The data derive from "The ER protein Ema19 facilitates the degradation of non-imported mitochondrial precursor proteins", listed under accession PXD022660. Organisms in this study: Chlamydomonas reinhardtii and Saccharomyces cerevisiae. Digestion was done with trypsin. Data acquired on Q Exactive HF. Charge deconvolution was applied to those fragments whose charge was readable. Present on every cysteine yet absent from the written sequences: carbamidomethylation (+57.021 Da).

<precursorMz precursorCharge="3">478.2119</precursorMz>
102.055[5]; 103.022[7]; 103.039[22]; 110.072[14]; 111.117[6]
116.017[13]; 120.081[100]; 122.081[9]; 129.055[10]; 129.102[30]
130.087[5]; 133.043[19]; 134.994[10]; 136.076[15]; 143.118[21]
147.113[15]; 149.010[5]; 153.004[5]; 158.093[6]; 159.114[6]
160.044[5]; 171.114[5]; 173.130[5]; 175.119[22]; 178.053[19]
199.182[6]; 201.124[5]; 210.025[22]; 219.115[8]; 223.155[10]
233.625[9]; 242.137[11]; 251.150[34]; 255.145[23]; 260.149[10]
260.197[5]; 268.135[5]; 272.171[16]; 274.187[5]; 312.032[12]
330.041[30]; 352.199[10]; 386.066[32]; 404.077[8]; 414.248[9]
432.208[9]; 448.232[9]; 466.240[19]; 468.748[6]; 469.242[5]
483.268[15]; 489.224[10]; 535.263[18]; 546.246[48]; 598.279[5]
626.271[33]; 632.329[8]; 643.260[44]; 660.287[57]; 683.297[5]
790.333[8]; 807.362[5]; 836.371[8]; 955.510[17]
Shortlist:
#1 HLTNCFNGGCPR [99%]
Elemental formula: C58H89N21O18S2
Calculated mass: 1431.6136 Da
Precursor mass error: +0.2 ppm
Intensity explained: 52%
Bond coverage: 10 of 11
Source protein: Deoxycytidylate deaminase (DCD1, P06773)
Location: 206-217
Taxon: Saccharomyces cerevisiae
Identified fragments: 175.119 -> y1 +R, 272.171 -> y2 +P, 432.208 -> y3 +C, 489.224 -> y4 +G, 546.246 -> y5 +G, 660.287 -> y6 +N, 807.362 -> y7 +F, 251.150 -> b2 +HL, 352.199 -> b3 +T, 466.240 -> b4 +N, 233.625 -> b4(2+), 626.271 -> b5 +C, 158.093 -> y1-17, 255.145 -> y2-17, 643.260 -> y6-17, 790.333 -> y7-17, 448.232 -> b4-18, 223.155 -> a2, 598.279 -> a5, 110.072 -> imm(H), 120.081 -> imm(F), 133.043 -> imm(C(cam))